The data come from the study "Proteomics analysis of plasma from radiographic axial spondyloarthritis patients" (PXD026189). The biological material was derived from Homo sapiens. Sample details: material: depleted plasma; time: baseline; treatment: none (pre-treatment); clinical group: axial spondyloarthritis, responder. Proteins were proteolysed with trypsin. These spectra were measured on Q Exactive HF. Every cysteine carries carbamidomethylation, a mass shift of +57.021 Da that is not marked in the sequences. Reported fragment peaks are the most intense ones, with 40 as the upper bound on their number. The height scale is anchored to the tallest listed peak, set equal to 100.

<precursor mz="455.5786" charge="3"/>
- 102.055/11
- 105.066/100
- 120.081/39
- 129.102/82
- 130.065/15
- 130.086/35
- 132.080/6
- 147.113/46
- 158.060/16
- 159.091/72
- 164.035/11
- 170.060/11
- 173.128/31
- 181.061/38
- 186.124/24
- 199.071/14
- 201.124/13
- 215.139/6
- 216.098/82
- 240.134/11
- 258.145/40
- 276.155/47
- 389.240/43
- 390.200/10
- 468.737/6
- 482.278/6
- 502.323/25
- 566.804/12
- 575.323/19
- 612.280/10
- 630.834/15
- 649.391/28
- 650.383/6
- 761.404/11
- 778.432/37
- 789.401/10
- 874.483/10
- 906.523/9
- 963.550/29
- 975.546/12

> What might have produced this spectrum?
- SQWGKEFLIEK | confident

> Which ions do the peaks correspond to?
y1 at 147.113 | y2 at 276.155 | y3 at 389.240 | y4 at 502.323 | y5 at 649.391 | y6 at 778.432 | y7 at 906.523 | y8 at 963.550 | y8++ at 482.278 | y9++ at 575.323 | b2 at 216.098 | y1-H2O at 129.102 | y1-NH3 at 130.086 | y2-H2O at 258.145 | y6-NH3 at 761.404 | y9-NH3++ at 566.804 | y10-NH3++ at 630.834 | b2-NH3 at 199.071 | internal GK at 186.124 | internal EFL at 390.200 | immonium E at 102.055 | immonium F at 120.081 | immonium W at 159.091